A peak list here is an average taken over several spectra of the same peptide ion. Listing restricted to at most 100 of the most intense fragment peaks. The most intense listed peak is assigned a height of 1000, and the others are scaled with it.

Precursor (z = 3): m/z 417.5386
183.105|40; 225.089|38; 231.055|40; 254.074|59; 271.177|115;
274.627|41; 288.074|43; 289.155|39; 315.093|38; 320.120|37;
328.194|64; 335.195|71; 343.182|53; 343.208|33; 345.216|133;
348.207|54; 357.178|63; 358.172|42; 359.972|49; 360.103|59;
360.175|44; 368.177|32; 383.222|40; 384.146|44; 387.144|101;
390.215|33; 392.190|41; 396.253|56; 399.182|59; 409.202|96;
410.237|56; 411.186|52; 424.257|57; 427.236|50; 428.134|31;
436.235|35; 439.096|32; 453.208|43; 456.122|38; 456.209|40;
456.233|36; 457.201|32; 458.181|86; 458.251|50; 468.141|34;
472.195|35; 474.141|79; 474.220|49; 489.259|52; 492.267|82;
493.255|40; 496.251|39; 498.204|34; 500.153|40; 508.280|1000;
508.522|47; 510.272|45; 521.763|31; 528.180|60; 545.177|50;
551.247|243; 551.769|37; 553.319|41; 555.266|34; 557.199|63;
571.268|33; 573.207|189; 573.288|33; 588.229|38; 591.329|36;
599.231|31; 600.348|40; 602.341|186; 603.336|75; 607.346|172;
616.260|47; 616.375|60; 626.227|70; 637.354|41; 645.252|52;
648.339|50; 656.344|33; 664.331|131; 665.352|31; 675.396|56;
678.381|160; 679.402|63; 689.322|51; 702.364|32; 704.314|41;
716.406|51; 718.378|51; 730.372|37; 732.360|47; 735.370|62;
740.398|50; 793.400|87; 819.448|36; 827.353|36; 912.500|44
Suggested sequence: VGDDADAVYGLR [very strong]
PTMs: none; Molecular formula: C53H83N15O20; Monoisotopic mass: 1249.5939 Da; Intensity explained: 33%; Cleavages seen: 6 of 11; Residues the ladder does not order: V1-D4, G10-R12
Annotation:
| m/z | ion |
|---|---|
| 271.177 | y2-NH3 |
| 288.074 | int. GDD |
| 328.194 | y3-NH3 |
| 345.216 | y3 |
| 387.144 | b4 |
| 458.181 | b5 |
| 508.280 | y4 |
| 573.207 | b6 |
| 607.346 | y5 |
| 626.227 | b7-H2O |
| 678.381 | y6 |
| 793.400 | y7 |

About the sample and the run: Sample origin: Zea mays. Fragmentation: CID.